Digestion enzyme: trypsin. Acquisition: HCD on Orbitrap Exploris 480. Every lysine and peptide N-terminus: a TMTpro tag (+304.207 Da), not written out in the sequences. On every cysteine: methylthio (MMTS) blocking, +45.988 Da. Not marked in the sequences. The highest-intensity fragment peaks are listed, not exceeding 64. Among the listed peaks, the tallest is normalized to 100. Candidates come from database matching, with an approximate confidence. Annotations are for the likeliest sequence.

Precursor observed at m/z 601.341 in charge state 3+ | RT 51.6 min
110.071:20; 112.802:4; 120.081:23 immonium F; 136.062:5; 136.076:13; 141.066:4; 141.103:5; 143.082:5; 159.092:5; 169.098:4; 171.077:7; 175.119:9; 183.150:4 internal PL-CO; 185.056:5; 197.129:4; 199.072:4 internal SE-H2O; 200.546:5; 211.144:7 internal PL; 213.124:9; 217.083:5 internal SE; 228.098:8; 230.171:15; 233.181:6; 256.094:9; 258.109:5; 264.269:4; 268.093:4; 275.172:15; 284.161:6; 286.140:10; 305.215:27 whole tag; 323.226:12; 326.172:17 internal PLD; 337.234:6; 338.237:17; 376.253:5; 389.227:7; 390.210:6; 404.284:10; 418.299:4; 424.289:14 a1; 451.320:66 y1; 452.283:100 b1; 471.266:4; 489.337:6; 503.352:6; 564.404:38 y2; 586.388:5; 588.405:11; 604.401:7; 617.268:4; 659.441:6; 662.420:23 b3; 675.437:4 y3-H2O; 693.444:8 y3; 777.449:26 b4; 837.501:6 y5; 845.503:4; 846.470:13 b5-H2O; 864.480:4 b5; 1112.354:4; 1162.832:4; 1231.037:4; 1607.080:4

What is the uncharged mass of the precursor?
Evaluating 3 × (m/z − 1.00728) gives 1801.001 Da.

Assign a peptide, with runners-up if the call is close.
FPLDSTGSELK - very high, 99%

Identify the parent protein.
Ubiquitin domain-containing protein UBFD1 (UBFD1, O14562), residues 101 to 111.